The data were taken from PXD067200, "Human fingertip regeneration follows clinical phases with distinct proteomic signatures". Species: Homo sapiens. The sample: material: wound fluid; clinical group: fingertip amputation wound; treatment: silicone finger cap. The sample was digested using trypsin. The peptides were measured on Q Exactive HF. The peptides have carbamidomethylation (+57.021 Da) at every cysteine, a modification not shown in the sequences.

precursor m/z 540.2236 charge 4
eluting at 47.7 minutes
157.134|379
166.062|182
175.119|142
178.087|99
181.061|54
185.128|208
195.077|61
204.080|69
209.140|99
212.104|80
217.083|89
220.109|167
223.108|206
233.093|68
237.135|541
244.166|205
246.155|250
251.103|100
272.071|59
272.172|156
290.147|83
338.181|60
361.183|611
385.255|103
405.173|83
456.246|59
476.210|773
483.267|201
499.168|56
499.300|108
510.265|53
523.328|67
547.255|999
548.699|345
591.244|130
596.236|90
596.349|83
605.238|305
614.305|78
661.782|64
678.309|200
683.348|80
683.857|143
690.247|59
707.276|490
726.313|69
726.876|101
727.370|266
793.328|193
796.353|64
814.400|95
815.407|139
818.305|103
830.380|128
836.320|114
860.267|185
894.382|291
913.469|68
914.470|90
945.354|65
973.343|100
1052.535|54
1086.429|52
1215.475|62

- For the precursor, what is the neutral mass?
  2156.865 Da [(m/z − 1.00728) × 4].

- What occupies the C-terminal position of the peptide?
  It is alanine (A).

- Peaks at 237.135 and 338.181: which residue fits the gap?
  The peaks are 101.046 apart, matching threonine (T) with residue mass 101.048.

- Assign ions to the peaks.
  209.14 → a2
237.14 → b2
246.16 → y2
338.18 → b3
361.18 → y3
476.21 → y4
548.70 → b9²⁺
596.24 → b10-H2O²⁺
605.24 → b10²⁺
661.78 → b11²⁺
690.25 → y6-NH3
707.28 → y6
818.31 → y7-H2O
836.32 → y7

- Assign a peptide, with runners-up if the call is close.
  1. VHTECCHGDLLECADDRA [confident]